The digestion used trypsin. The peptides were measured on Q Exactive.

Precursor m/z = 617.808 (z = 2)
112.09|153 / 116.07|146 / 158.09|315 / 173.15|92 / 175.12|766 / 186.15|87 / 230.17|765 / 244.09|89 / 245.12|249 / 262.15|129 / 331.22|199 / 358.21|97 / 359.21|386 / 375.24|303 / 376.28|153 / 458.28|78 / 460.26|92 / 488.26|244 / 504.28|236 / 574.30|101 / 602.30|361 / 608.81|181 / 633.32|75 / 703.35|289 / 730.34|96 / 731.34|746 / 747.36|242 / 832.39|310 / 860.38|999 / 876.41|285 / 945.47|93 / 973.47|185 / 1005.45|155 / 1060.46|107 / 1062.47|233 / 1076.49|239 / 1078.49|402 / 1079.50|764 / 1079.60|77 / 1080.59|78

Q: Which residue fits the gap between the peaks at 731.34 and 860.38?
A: The observed gap, 129.04, agrees with the residue mass of glutamate (E), 129.04.

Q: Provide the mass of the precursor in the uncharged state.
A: The neutral mass is 1233.601 Da, from (m/z − 1.00728) × 2.

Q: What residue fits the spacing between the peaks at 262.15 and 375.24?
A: Difference 113.09, in line with leucine or isoleucine (L/I) (residue mass 113.08).

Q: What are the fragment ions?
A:
* 175.12 = y(1) +R
* 262.15 = y(2) +S
* 375.24 = y(3) +L
* 504.28 = y(4) +E
* 633.32 = y(5) +E
* 747.36 = y(6) +N
* 876.41 = y(7) +E
* 359.21 = b(1) +(tmt)-E
* 488.26 = b(2) +E
* 602.30 = b(3) +N
* 731.34 = b(4) +E
* 860.38 = b(5) +E
* 973.47 = b(6) +L
* 158.09 = y(1)-NH3
* 245.12 = y(2)-NH3
* 358.21 = y(3)-NH3
* 730.34 = y(6)-NH3
* 331.22 = a(1)
* 460.26 = a(2)
* 574.30 = a(3)
* 703.35 = a(4)
* 832.39 = a(5)
* 945.47 = a(6)
* 608.81 = p-H2O^2
* 244.09 = internal-EN
* 112.09 = imm. R-NH3
* 230.17 = tag ion

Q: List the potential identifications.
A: (tmt)-EENEELSR - very strong, 99%